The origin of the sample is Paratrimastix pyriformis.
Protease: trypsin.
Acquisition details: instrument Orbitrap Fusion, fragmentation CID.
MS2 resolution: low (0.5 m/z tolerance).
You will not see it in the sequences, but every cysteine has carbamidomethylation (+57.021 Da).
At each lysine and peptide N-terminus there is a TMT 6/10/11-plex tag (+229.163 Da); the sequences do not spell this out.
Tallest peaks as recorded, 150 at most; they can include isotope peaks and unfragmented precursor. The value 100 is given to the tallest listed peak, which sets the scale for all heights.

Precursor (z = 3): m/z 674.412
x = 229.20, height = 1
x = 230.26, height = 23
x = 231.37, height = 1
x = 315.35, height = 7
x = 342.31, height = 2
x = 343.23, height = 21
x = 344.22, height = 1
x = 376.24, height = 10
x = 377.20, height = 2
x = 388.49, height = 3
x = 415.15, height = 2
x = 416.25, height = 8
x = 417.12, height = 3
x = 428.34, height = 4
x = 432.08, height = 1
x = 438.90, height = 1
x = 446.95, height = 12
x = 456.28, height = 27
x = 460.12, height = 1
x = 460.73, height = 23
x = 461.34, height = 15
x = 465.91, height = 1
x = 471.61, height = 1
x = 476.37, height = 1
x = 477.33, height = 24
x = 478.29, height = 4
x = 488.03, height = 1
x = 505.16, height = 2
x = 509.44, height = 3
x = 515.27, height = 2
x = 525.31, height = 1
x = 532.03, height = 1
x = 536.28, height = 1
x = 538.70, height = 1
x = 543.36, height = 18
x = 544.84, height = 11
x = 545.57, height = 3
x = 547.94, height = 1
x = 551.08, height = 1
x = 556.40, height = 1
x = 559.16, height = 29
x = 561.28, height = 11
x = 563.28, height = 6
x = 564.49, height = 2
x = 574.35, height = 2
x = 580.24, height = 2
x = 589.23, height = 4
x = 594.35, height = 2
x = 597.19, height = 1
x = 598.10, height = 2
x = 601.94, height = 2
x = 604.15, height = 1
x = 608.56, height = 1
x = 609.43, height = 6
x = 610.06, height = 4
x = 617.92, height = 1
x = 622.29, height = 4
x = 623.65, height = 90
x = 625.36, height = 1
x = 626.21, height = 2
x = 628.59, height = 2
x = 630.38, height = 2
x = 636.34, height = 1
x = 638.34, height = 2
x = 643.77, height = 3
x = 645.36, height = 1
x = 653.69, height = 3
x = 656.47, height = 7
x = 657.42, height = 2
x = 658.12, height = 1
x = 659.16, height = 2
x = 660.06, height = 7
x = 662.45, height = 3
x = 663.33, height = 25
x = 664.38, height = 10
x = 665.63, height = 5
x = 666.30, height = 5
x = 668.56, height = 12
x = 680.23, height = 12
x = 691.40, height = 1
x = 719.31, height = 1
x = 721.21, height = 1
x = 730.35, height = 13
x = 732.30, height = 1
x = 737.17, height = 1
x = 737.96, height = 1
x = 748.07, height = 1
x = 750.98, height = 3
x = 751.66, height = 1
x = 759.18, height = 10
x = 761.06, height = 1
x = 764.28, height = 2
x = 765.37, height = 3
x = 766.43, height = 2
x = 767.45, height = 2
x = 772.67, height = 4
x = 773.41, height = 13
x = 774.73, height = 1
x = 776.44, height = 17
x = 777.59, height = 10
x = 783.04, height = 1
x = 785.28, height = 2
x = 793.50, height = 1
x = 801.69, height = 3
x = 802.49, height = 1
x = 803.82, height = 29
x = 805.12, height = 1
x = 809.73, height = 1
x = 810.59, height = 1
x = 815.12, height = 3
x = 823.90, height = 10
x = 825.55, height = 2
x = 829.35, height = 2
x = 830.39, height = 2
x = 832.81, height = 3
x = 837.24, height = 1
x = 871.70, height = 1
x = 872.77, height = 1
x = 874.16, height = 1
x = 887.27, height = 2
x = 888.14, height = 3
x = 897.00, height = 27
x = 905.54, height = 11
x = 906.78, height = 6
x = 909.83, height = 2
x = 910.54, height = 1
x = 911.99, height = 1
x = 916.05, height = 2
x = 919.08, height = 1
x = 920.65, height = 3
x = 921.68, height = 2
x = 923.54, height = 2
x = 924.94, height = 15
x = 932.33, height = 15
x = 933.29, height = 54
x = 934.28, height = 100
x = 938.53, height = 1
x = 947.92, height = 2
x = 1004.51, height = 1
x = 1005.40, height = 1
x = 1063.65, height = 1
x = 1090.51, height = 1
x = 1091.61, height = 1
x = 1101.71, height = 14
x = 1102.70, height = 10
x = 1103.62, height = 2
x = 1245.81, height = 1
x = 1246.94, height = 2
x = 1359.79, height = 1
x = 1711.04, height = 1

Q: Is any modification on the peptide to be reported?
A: No, none.

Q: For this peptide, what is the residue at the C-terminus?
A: Lysine, symbol K.

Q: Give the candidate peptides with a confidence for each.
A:
  WFKPVELWTK: secure

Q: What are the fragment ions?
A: 623.65 (b6^2); 559.16 (b5^2); 803.82 (y9^2); 663.33 (y3); 477.33 (y2); 460.73 (b3^2); 776.44 (y4); 1101.71 (y7); 730.35 (y8^2); 773.41 (b8^2); 668.56 (parent-18^3); 680.23 (b7^2); 905.54 (y5); 664.38 (y3 iso1); 1102.70 (y7 iso1); 823.90 (b9^2); 376.24 (y1); 777.59 (y4 iso1); 416.25 (b1); 563.28 (b2); 478.29 (y2 iso1); 509.44 (b4^2); 920.65 (b3); 417.12 (b1 iso1); 377.20 (y1 iso1); 921.68 (b3 iso1)